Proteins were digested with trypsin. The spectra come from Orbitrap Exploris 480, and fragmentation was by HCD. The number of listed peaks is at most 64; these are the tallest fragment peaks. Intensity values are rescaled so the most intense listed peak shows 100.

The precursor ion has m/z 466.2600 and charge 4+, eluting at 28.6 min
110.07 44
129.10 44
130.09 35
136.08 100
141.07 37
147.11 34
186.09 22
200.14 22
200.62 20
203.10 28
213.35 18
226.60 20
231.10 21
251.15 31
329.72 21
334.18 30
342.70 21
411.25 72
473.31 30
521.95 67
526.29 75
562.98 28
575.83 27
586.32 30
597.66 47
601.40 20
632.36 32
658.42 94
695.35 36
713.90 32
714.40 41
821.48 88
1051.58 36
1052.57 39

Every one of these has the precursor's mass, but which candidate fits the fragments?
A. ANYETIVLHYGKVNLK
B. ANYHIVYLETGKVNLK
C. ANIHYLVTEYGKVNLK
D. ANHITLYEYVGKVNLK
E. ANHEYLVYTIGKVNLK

C
b and y ions matched to peaks: 10 for A, 9 for B, 16 for C, 9 for D and 9 for E.

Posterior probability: 0.99
Explained peaks: 136.08 (imm Y), 658.42 (y6), 821.48 (y7), 526.29 (y9++), 411.25 (y7++), 521.95 (y13+++), 597.66 (y15+++), 129.10 (y1-H2O), 110.07 (imm H), 714.40 (y12++ isotope), 1052.57 (y9 isotope), 695.35 (b12++), 1051.58 (y9), 130.09 (y1-NH3), 147.11 (y1), 632.36 (y11++), 713.90 (y12++), 251.15 (int IH), 473.31 (y4), 575.83 (y10++), 186.09 (b2), 329.72 (y6++), 601.40 (y5)